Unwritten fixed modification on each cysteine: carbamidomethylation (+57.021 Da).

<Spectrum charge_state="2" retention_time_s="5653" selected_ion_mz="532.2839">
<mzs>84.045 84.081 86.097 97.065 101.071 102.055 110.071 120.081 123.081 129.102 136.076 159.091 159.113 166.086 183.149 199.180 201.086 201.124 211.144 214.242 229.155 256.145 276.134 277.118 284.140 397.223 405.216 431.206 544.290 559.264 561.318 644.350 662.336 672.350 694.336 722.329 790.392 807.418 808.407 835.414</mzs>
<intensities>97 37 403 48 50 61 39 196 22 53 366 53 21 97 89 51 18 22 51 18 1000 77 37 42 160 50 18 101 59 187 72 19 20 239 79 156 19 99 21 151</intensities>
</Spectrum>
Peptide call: EVLYQFHK (60%); else other (40%)
Ions assigned: 129.102 [y1-H2O+], 102.055 [a1+], 201.124 [a2+], 405.216 [int(LYQ)], 84.045 [immonium E-H2O], 84.081 [immonium K-NH3], 86.097 [immonium L/I], 101.071 [immonium Q], 110.071 [immonium H], 120.081 [immonium F], 136.076 [immonium Y]

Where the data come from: Source organism: Homo sapiens. Fragmentation: HCD.